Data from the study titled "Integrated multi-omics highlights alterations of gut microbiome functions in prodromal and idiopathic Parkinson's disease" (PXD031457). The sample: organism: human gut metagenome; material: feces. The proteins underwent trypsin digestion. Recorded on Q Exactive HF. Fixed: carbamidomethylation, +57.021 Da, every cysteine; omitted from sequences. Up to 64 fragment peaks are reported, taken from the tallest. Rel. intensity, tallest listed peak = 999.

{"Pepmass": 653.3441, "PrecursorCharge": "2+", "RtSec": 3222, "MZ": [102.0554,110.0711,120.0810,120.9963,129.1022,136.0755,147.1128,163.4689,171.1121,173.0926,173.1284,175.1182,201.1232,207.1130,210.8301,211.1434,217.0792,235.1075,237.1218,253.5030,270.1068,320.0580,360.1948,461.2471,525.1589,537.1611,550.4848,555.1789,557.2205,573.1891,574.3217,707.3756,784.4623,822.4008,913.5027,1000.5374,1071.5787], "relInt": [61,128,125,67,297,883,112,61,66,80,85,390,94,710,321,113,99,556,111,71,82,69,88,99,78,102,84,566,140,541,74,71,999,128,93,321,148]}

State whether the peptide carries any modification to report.
No modification to report.

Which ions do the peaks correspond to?
Imm-E 102.0554, Imm-Y 136.0755, y1 175.1182, a2 207.1130, int(PL) 211.1434, int(SE) 217.0792, b2 235.1075, y3 360.1948, y4 461.2471, y5 574.3217, y7 784.4623, y8 913.5027, y9 1000.5374, y10 1071.5787

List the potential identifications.
YAASEPLITGQR
Conf.: 99%

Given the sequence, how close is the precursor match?
theoretical_mz=653.3435; error=+0.9 ppm.

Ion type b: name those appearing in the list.
b2.